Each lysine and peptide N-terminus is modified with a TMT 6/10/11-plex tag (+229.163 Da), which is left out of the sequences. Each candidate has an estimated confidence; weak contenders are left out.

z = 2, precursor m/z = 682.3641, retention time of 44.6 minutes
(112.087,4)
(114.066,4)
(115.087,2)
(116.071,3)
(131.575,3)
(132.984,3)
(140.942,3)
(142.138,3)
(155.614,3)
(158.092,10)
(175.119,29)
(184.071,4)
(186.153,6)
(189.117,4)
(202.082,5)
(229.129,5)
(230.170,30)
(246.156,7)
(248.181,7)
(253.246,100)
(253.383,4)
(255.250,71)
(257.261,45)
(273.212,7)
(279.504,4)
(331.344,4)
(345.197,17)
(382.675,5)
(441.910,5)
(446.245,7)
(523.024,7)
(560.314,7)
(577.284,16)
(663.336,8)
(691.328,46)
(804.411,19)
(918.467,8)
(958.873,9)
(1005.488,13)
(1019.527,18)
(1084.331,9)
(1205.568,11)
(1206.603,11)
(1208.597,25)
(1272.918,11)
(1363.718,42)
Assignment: DTMNINSLAR
Estimated confidence: 0.99
PTMs: only the fixed ones | Molecular formula: C53[13C]4H99N16[15N]O19S | Precursor error: +0.6 ppm | Bonds covered: 8 of 9
Ions assigned: 112.09 -> imm. R-NH3 | 158.09 -> y1-NH3 | 175.12 -> y1 | 229.13 -> y2-NH3 | 230.17 -> cleaved tag | 246.16 -> y2 | 345.20 -> b1 | 446.25 -> b2 | 560.31 -> y5 | 577.28 -> b3 | 663.34 -> a4 | 691.33 -> b4 | 804.41 -> b5 | 1005.49 -> b7 | 1019.53 -> y9 | 1363.72 -> p

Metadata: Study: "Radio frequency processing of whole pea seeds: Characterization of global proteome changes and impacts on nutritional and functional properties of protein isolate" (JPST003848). The sample was taken from Lathyrus oleraceus subsp. oleraceus. Recorded for this sample: material: seed protein isolate. The proteins were cleaved with trypsin. Run on Q Exactive.